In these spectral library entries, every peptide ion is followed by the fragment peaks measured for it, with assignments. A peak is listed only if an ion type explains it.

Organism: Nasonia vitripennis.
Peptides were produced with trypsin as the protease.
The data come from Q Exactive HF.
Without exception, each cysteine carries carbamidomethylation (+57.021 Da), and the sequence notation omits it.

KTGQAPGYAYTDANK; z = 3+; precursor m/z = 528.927
129.102 29 y(1)-H2O
130.086 2 y(1)-NH3
136.075 100 immonium Y
147.113 6 y(1)
155.081 6 int PG
159.077 2 int TG
186.087 2 int GQ
189.087 2 int TD-CO
207.112 20 int YA-CO
217.080 4 int TD
226.119 8 int APG
235.106 6 int YA
237.122 2 int YT-CO
243.144 2 y(2)-H2O
244.129 5 y(2)-NH3
261.155 12 y(2)
265.117 4 int YT
287.134 2 int TGQ
318.143 4 int PGY
332.192 16 y(3)
358.171 5 int TGQA
380.144 2 int YTD
382.680 5 y(7)-H2O^2
389.181 5 int APGY
398.204 2 b(4)-NH3
447.219 16 y(4)
468.254 5 b(5)-H2O
469.242 2 b(5)-NH3
486.266 18 b(5)
548.267 40 y(5)
622.332 2 b(7)-H2O
640.341 38 b(7)
693.316 5 y(6)-H2O
711.330 46 y(6)
764.362 2 y(7)-H2O
765.341 2 y(7)-NH3
775.410 2 a(8)
782.365 27 y(7)
785.387 2 b(8)-H2O
786.382 3 b(8)-NH3
803.403 22 b(8)
846.446 2 a(9)
874.438 20 b(9)
945.427 4 y(8)
1002.444 6 y(9)
Confidence: 99%